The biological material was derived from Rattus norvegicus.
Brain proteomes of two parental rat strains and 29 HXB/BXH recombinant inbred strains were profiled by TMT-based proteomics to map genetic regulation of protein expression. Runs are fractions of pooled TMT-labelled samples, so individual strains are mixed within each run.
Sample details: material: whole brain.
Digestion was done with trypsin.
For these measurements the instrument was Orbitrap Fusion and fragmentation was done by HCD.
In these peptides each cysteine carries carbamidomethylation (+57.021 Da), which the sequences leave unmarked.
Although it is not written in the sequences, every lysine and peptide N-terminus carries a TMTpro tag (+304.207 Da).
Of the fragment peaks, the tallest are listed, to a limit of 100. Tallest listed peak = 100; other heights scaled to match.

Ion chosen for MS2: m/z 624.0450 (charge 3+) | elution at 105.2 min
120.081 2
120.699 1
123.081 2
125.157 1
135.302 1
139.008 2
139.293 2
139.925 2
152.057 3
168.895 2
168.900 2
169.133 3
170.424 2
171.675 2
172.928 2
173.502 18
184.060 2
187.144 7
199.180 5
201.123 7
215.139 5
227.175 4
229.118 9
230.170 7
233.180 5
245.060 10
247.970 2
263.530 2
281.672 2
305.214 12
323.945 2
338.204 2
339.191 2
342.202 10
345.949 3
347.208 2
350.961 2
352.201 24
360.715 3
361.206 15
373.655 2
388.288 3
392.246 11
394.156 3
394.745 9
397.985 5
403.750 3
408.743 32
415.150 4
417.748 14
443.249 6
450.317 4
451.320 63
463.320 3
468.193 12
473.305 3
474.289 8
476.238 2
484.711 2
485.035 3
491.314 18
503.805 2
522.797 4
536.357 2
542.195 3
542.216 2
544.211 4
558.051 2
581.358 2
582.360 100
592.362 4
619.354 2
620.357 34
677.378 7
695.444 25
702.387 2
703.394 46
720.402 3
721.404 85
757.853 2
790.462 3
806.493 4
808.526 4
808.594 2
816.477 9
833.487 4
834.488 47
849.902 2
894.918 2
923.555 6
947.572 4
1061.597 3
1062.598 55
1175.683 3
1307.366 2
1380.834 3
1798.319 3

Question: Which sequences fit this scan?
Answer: {"SVETLLDLIMK": "very strong, 99%"}

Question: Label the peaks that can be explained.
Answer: {"int(TL-CO)": 187.144, "int(LL-CO)": 199.180, "int(VE-CO)": 201.123, "int(TL)": 215.139, "int(LL)": 227.175, "int(VE)": 229.118, "whole tag": 305.214, "int(LLD)": 342.202, "b1": 392.246, "int(VETL)": 443.249, "y1": 451.320, "a2": 463.320, "b2-H2O": 473.305, "b2": 491.314, "y2": 582.360, "a3": 592.362, "b3": 620.357, "y3": 695.444, "b4-H2O": 703.394, "b4": 721.404, "a5": 806.493, "y4": 808.526, "b5-H2O": 816.477, "b5": 834.488, "y5": 923.555, "b6": 947.572, "b7": 1062.598, "b8": 1175.683}